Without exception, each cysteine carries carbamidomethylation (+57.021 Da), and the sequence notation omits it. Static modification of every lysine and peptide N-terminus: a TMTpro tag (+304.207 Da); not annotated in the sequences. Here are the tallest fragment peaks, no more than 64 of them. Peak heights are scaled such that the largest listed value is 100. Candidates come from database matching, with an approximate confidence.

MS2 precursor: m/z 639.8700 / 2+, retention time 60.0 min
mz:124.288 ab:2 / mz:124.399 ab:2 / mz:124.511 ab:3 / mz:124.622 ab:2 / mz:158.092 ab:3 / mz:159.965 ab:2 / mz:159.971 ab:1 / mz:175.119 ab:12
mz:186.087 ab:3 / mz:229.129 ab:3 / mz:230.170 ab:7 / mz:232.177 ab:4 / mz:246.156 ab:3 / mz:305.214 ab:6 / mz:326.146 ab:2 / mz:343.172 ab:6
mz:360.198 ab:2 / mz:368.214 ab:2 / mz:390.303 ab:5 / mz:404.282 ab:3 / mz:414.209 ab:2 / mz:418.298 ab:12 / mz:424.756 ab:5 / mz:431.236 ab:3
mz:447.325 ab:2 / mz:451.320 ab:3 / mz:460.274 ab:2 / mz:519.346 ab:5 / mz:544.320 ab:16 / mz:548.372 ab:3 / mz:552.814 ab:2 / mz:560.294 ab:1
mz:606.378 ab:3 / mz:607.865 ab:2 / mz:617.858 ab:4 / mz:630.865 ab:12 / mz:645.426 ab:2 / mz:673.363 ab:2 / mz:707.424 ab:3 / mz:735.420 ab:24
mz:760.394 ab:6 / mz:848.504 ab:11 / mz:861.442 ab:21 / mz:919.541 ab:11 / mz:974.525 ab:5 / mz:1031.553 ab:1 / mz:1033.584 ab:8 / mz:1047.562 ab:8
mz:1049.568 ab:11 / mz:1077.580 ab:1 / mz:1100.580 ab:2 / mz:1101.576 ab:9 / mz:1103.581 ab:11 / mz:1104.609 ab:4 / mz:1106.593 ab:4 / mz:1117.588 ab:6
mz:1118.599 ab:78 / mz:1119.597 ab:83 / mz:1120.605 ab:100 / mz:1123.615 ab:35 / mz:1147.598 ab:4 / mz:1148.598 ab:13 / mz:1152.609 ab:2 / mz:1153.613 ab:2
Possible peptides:
1) LTSELANAR (0.99)
Elemental formula: C48[13C]7H96N14[15N]2O18
Monoisotopic mass: 1277.7264 Da
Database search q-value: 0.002
Source protein: Moesin (MSN, P26038)
Protein positions: 525-533
Neutral mass: 1277.725 Da
Peptide ends: one end was not made by the enzyme
Peak labels:
  175.119 y1
  246.156 y2
  360.198 y3
  431.236 y4
  544.320 y5
  673.363 y6
  760.394 y7
  861.442 y8
  418.298 b1
  519.346 b2
  606.378 b3
  735.420 b4
  848.504 b5
  919.541 b6
  1033.584 b7
  158.092 y1-NH3
  229.129 y2-NH3
  343.172 y3-NH3
  414.209 y4-NH3
  390.303 a1
  707.424 a4
  630.865 precursor-H2O++
  305.214 whole tag

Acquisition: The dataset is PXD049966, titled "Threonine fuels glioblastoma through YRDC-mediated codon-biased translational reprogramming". Source organism: Homo sapiens. Sample conditions: strain: GSC456; material: glioblastoma stem cells; health: glioblastoma; fraction: 04. The enzyme used for digestion was trypsin. Instrument = Orbitrap Fusion Lumos; fragmentation = HCD.